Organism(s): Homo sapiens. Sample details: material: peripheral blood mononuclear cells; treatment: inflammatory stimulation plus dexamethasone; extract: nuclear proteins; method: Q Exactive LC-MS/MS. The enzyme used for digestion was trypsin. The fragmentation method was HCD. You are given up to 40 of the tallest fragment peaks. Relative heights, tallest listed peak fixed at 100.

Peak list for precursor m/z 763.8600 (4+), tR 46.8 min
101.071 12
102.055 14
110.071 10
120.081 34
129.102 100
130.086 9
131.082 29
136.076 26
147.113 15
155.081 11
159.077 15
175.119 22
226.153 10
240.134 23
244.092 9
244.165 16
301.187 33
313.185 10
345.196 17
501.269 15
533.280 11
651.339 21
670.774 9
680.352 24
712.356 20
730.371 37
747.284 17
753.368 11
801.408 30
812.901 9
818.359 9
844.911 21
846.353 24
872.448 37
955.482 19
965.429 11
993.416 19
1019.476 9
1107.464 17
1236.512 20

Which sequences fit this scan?
SADSDRDVFNEKPSKEEVM(ox)AATQAEGPK (confidence 99%)

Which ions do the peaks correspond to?
147.113  y1
244.165  y2
301.187  y3
501.269  y5
730.371  y7
801.408  y8
872.448  y9
1019.476  y10
844.911  y16(2+)
159.077  b2
747.284  b7
846.353  b8
993.416  b9
1107.464  b10
1236.512  b11
129.102  y1-H2O
130.086  y1-NH3
226.153  y2-H2O
712.356  y7-H2O
955.482  y10-CH4SO
131.082  a2
818.359  a8
965.429  a9
155.081  int(GP)
244.092  int(NE)
313.185  int(KPS)
101.071  imm. Q
102.055  imm. E
120.081  imm. F

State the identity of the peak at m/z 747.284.
The identity of the m/z 747.284 peak is b7: the first 7 residues (SADSDRD), charge 1+.

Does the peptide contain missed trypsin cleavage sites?
No cut occurred after R6 and K15, so the count is 2.

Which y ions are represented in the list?
y1, y2, y3, y5, y7, y8, y9, y10 and y16.

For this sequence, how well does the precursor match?
Using the theoretical m/z of 763.8596, one obtains an error of +0.6 ppm.